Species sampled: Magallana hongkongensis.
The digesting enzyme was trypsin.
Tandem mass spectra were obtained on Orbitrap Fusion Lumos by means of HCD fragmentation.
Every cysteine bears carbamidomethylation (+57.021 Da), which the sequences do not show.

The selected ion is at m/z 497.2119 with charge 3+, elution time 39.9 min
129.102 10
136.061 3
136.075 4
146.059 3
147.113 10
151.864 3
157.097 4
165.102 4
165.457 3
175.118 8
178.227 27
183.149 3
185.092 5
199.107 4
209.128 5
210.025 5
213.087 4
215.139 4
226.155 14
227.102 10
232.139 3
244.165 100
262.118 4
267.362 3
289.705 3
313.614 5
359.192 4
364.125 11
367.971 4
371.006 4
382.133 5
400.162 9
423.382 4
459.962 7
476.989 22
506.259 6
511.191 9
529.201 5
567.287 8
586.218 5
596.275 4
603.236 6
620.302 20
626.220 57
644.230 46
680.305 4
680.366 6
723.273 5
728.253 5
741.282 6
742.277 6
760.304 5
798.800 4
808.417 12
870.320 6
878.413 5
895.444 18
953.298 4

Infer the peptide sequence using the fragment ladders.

With m/z 497.2119 and charge 3+, the precursor has a neutral mass of 1488.614 Da.

y-ion ladder, read starting at the C-terminus, from H2O plus a proton (19.018):
y1 147.113: +128.095 = K
y2 244.165: +97.052 = P
y3 359.192: +115.027 = D
y4 506.259: +147.067 = F
y5 620.302: +114.043 = N
Between the last y ion and the whole peptide (MH+): 869.32 = a gap, left open

Beginning at a proton (1.007), read the b ions from the N-terminus:
b 382.133: +381.126 = a gap, left open
b 529.201: +147.068 = F
b 644.230: +115.029 = D
b 741.282: +97.052 = P
b 870.320: +129.038 = E

Putting the steps together: (381.126 Da)FDPENFDPK. This is not a full sequence.

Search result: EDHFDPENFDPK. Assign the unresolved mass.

381.126: EDH, 381.128 by calculation
The whole peptide comes to 1488.616 Da, against 1488.614 measured.

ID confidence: 0.99
Peaks accounted for: 147.113 is y1, 244.165 is y2, 359.192 is y3, 506.259 is y4, 620.302 is y5, 382.133 is b3, 529.201 is b4, 644.230 is b5, 741.282 is b6, 870.320 is b7, 129.102 is y1-H2O, 226.155 is y2-H2O, 364.125 is b3-H2O, 511.191 is b4-H2O, 626.220 is b5-H2O, 313.614 is b5-H2O++, 723.273 is b6-H2O, 185.092 is internal DP-CO, 199.107 is internal PE-CO, 213.087 is internal DP, 227.102 is internal PE, 262.118 is internal NF, 400.162 is internal DHF, 603.236 is internal PENFD